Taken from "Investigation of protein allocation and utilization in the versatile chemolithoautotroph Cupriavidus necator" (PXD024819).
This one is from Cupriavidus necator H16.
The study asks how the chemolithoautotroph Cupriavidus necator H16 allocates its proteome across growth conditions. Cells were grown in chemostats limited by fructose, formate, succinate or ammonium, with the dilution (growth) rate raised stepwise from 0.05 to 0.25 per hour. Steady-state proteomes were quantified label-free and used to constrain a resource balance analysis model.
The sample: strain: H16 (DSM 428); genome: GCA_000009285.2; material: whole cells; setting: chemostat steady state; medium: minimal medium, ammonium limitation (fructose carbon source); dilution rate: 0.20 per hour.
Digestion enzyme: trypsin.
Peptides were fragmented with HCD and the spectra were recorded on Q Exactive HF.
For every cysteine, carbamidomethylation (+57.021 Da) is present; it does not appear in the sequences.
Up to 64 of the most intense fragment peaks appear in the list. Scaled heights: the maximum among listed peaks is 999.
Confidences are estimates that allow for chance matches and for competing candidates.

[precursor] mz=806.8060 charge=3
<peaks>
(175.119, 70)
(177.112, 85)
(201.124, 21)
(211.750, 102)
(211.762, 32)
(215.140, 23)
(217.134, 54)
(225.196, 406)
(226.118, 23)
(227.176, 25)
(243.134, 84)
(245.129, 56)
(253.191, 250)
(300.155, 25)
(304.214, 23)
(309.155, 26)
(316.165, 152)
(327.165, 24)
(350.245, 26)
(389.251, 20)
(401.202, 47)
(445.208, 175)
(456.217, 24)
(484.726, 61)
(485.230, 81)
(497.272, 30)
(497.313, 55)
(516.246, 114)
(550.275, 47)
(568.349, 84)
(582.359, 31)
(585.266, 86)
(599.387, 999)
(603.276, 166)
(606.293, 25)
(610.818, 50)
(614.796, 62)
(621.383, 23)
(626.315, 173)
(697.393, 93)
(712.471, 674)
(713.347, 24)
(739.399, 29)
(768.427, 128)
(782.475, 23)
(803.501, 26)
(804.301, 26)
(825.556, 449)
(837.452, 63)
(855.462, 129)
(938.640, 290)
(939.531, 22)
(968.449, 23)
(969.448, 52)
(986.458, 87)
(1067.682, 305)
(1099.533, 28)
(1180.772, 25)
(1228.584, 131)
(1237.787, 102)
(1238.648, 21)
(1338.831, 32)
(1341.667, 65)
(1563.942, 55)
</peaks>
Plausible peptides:
* [Delta:H(2)C(2)]-LLPFAEASPGATGLELLLPLTLR (high)
Precursor mass error: +1.2 ppm
Bonds covered: 17 of 22
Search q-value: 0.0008
Neutral mass: 2417.396 Da
Order not fixed by the main ion series: L1-L2, P9-A11, P19-L20, T21-L22
Peak labels: y1 175.119, internal LT 215.140, internal PF-CO 217.134, a2 225.196, internal PGA 226.118, internal LL 227.176, internal LE 243.134, internal PF 245.129, b2 253.191, internal GLE 300.155, internal PFA 316.165, internal PGAT 327.165, b3 350.245, y3 389.251, internal TGLE 401.202, internal PFAE 445.208, internal PGATGL 497.272, b4 497.313, internal PFAEA 516.246, b5 568.349, y5-NH3 582.359, y5 599.387, internal PFAEAS 603.276, b6 697.393, y6 712.471, b7 768.427, y15^2+ 782.475, y7 825.556, b8-H2O 837.452, b8 855.462, y8 938.640, y9 1067.682, y10 1180.772, y11 1237.787, b13 1238.648, y12 1338.831, y15 1563.942